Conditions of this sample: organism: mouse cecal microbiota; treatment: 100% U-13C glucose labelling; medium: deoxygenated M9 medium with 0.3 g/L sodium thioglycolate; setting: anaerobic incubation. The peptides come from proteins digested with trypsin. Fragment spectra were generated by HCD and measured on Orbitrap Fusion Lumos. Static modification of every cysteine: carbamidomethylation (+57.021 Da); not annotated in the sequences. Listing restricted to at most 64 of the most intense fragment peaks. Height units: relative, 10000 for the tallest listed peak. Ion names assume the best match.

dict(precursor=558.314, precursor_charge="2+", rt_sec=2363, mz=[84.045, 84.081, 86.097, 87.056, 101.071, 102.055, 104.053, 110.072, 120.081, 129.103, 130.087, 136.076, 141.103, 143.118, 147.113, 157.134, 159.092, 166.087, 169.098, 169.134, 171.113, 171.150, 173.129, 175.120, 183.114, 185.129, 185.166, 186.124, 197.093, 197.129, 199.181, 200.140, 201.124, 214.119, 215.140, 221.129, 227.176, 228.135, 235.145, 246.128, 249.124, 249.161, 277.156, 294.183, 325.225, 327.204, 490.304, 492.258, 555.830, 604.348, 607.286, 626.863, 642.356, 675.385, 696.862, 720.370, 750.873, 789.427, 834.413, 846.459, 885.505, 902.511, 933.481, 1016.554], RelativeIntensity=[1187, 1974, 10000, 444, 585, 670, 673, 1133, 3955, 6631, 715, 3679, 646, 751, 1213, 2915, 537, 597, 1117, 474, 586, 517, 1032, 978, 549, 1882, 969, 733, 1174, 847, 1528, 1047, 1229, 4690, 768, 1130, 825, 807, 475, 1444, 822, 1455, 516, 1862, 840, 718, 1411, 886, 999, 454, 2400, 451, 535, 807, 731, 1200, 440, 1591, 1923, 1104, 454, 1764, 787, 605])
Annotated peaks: imm(L/I) at 86.097; b2 at 214.119; imm(F) at 120.081; imm(K-NH3) at 84.081; y2 at 294.183; y8 at 902.511; y7 at 789.427; y4 at 490.304; b2-NH3 at 197.093; internal PVK at 325.225; y6 at 675.385; a2 at 186.124; b3 at 327.204; y9 at 1016.554; y1 at 166.087; y2-NH3 at 277.156; y5 at 604.348; imm(N) at 87.056
Leading candidate: VNLNANPVKF, probability 99%
Modified residues: none; Formula: C51H82N14O14; Theoretical neutral mass: 1114.6135 Da; Explained intensity: 39%; Bonds covered: 8 of 9; Cleavage: one end was not made by the enzyme; Order taken from the database: P7-V8